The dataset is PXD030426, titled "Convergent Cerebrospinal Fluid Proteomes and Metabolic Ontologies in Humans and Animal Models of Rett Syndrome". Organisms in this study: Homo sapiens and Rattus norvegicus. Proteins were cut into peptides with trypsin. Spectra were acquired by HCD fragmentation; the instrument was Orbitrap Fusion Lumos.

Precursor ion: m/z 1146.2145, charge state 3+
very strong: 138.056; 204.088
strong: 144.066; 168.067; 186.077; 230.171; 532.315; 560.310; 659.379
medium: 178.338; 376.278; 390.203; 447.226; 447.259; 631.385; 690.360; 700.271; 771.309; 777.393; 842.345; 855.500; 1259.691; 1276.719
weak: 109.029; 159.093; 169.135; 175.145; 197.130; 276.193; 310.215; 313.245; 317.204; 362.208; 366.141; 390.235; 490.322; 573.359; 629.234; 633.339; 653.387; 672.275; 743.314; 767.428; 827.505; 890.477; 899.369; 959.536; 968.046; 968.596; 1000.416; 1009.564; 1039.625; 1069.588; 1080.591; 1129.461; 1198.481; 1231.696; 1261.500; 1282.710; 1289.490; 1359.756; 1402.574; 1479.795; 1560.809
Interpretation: [TMT6plex]-C[Carbamidomethyl]GLVPVLAENYN[Glycan:HexNAc5Hex3]K[TMT6plex]
Confidence: 0.90
Modified residues: a TMT 6/10/11-plex tag on the N-terminus, carbamidomethylation on C1, an N-glycan of composition HexNAc5Hex3 on N12 and a TMT 6/10/11-plex tag on K13
Formula: C139[13C]8H240N24[15N]2O64S
Calculated mass: 3435.6255 Da
Share of listed intensity explained: 79%
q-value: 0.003
From protein: Serotransferrin (TF, P02787)
Taxon: Homo sapiens
Measured neutral mass: 3435.622 Da
Residues the ladder does not order: P5-V6, L7-A8
Peak labels: HexNAc fragment (138.056) | HexNAc fragment (144.066) | HexNAc-2H2O (168.067) | int VP-CO (169.135) | HexNAc-H2O (186.077) | int VP (197.130) | HexNAc (204.088) | cleaved tag (230.171) | int LVP (310.215) | a1 (362.208) | HexHexNAc (366.141) | y1 (376.278) | b1 (390.203) | b2 (447.226) | y2 (490.322) | a3 (532.315) | b3 (560.310) | a4 (631.385) | y3 (653.387) | b4 (659.379) | y4 (767.428) | a6 (827.505) | b6 (855.500) | Y0++ (968.046) | b8 (1039.625) | Y1++ (1069.588) | y7 (1080.591) | y9-NH3 (1259.691) | y9 (1276.719) | b10 (1282.710)